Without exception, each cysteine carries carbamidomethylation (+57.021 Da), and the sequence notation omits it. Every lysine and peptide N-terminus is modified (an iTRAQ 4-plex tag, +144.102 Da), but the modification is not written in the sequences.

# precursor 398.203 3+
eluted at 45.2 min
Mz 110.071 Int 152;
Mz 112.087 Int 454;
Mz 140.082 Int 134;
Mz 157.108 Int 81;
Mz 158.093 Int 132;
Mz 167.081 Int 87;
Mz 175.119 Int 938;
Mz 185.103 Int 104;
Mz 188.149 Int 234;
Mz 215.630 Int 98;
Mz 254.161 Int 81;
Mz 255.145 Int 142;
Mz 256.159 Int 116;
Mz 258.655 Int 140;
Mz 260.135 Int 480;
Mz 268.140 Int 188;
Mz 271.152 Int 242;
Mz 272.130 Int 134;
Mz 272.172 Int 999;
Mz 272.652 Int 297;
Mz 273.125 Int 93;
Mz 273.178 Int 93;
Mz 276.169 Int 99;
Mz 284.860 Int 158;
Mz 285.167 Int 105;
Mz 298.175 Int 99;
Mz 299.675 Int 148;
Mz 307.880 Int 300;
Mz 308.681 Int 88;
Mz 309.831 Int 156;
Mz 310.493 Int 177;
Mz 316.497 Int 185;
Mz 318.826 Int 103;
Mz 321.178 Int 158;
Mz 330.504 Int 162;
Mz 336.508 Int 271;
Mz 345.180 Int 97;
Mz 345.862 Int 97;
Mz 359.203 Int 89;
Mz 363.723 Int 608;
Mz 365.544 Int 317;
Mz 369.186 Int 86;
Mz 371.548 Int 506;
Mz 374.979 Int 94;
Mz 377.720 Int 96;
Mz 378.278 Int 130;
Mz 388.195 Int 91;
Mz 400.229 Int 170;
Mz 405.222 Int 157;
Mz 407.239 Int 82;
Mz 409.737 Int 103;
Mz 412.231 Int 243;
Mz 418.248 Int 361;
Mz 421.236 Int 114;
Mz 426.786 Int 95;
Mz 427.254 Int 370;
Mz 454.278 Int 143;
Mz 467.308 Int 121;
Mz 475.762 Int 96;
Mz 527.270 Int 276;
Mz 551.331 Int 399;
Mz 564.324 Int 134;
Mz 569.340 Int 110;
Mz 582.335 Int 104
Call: DQRPLS[Phospho]PR (99%)
Calculated mass: 1191.5883 Da; Intensity explained: 46%; Cleavages seen: 7 of 7; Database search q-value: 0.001; From protein: Serine protease FAM111A (Fam111a, Q9D2L9); Protein's organism: Mus musculus
Assigned peaks: 112.09 is immonium R-NH3 | 157.11 is y1-H2O | 158.09 is y1-NH3 | 175.12 is y1 | 254.16 is y2-H2O | 255.15 is y2-NH3 | 260.14 is b1 | 272.17 is y2 | 272.65 is b3²⁺ | 276.17 is y5-H3PO4²⁺ | 285.17 is int. QR | 321.18 is b4²⁺ | 365.54 is precursor-H3PO4³⁺ | 377.72 is b5²⁺ | 388.20 is b2 | 412.23 is b6-H3PO4²⁺ | 418.25 is y7-H3PO4²⁺ | 454.28 is y4-H3PO4 | 527.27 is b3-NH3 | 551.33 is y5-H3PO4

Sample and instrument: The material is from Mus musculus. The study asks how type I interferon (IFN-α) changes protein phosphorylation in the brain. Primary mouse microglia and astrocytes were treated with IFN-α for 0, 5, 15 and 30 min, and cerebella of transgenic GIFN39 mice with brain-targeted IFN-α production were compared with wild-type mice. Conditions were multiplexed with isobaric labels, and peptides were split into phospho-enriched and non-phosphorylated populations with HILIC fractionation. Sample conditions: material: primary astrocytes; extract: singly phosphorylated peptides; fraction: 2. The protein sample was treated with trypsin for digestion. Recorded on Q Exactive.